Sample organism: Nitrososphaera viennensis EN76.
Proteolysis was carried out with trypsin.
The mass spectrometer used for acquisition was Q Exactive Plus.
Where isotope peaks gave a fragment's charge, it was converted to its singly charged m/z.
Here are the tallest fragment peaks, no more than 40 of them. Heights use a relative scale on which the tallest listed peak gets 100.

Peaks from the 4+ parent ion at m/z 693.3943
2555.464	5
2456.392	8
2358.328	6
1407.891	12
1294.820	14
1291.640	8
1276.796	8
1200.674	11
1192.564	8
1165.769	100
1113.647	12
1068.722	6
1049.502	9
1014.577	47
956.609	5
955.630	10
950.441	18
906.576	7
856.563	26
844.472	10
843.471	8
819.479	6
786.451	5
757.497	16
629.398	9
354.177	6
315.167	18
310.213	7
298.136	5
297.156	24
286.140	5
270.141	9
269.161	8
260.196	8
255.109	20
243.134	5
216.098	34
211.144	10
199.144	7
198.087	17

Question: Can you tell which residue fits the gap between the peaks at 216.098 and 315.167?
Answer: Measured gap 99.069 versus residue mass 99.068: a match to valine (V).

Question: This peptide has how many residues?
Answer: Residue count: 24.

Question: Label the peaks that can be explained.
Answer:
* 198.09 = b2-H2O
* 199.14 = int. VV
* 211.14 = int. PL
* 216.10 = b2
* 243.13 = int. LE
* 260.20 = y2
* 286.14 = int. VAD
* 297.16 = b3-H2O
* 298.14 = b3-NH3
* 310.21 = int. PLV
* 315.17 = b3
* 629.40 = y5
* 757.50 = y6
* 786.45 = y20+++
* 819.48 = y21+++
* 856.56 = y7
* 955.63 = y8
* 1068.72 = y9
* 1165.77 = y10
* 1276.80 = y11-H2O
* 1294.82 = y11
* 1407.89 = y12
* 2456.39 = y21
* 2555.46 = y22

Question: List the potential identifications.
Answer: NTVVADMYKQNVLEPLVVKQQIIK
Conf.: secure

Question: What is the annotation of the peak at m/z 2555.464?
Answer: It is y22 at m/z 2555.464: the last 22 residues (VVADMYKQNVLEPLVVKQQIIK), charge 1+.